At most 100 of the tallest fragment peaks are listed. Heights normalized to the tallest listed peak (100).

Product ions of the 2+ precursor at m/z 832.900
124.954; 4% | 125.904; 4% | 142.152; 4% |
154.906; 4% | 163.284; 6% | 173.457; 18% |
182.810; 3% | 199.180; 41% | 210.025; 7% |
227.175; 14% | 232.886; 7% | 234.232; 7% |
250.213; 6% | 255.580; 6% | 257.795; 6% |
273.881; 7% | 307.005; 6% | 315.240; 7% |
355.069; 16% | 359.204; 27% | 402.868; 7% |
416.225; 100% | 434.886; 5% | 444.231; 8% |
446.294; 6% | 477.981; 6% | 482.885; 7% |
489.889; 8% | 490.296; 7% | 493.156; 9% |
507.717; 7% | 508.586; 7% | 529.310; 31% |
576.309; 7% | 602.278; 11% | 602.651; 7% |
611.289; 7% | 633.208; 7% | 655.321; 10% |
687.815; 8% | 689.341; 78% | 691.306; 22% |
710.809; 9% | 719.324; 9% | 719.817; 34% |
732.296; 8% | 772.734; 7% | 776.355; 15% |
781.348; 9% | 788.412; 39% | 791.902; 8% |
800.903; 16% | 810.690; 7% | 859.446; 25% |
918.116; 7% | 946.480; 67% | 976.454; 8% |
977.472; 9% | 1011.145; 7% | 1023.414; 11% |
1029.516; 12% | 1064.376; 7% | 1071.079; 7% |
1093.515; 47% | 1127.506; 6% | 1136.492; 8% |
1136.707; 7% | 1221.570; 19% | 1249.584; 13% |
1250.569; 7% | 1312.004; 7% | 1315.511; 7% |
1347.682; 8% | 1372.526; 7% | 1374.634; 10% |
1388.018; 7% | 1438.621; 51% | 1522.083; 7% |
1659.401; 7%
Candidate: LIGC[+57.0215]QM[+15.9949]SAVC[+57.0215]IGPSR
Est. probability: 99%
Modifications: carbamidomethylation on C4, oxidation on M6 and carbamidomethylation on C10
Chemical formula: C67H117N21O22S3
Calculated monoisotopic mass: 1663.7844 Da
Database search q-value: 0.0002
Interpreted peaks: a2 199.180 | b2 227.175 | y3 359.204 | y4 416.225 | b4 444.231 | internal GC[+57.0215]QM[+15.9949] 493.156 | y5 529.310 | y11-H2O 2+ 602.278 | y11 2+ 611.289 | b6-CH4SO 655.321 | y13-CH4SO 2+ 687.815 | y6 689.341 | y12 2+ 691.306 | y13-H2O 2+ 710.809 | b6 719.324 | y13 2+ 719.817 | y14 2+ 776.355 | y7 788.412 | prec-CH4SO 2+ 800.903 | y8 859.446 | y9 946.480 | b9 976.454 | y10-CH4SO 1029.516 | y10 1093.515 | b10 1136.492 | y11 1221.570 | b11 1249.584 | y13-CH4SO 1374.634 | y13 1438.621

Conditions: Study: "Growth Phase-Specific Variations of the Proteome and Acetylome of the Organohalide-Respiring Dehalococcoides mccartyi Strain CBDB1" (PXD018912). Organism: Dehalococcoides mccartyi CBDB1. Recorded for this sample: strain: CBDB1; material: cells; medium: carbonate-buffered synthetic medium with acetate, hydrogen and 1,2,3-trichlorobenzene. The protease used was trypsin.